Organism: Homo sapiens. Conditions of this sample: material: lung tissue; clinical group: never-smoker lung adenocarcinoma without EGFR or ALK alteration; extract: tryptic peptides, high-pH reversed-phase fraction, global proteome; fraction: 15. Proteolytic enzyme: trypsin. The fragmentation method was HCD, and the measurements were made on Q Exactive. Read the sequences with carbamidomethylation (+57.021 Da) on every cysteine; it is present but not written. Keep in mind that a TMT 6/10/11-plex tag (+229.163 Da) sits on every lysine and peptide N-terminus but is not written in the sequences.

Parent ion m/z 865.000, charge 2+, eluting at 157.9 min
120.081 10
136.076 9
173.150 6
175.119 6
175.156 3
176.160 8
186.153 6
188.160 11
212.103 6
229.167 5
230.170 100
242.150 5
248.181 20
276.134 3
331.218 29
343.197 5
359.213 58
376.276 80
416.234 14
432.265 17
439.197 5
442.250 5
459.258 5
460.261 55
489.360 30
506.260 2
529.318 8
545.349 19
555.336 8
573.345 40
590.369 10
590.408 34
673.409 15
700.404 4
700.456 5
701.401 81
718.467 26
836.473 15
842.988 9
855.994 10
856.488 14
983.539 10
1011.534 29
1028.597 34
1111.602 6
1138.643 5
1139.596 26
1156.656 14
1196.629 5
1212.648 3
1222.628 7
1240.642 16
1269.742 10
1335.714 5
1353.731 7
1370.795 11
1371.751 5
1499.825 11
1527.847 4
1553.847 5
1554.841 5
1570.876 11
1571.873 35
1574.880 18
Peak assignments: y1 (376.276), y2 (489.360), y3 (590.408), y4 (718.467), y6 (1028.597), y7 (1156.656), y8 (1269.742), y9 (1370.795), b1 (359.213), b2 (460.261), b3 (573.345), b4 (701.401), b6 (1011.534), b7 (1139.596), b8 (1240.642), b9 (1353.731), y4-H2O (700.456), y7-H2O (1138.643), b2-H2O (442.250), b3-H2O (555.336), b8-H2O (1222.628), b9-H2O (1335.714), a1 (331.218), a2 (432.265), a3 (545.349), a4 (673.409), a6 (983.539), a7 (1111.602), a8 (1212.648), precursor-H2O++ (855.994), precursor-NH3++ (856.488), int(LQ) (242.150), int(FQ) (276.134), int(TLQ) (343.197), int(QYF) (439.197), int(TLQY) (506.260), imm F (120.081), imm Y (136.076), intact tag (230.170)
Peptide: ETLQYFQTLK
Estimated probability: 99%
Calculated monoisotopic mass: 1727.9864 Da
Bond coverage: 8 of 9
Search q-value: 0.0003
Source protein: Geranylgeranyl transferase type-2 subunit alpha (RABGGTA, Q92696)
Species: Homo sapiens
Neutral mass: 1727.985 Da
Order taken from the database: Y5-F6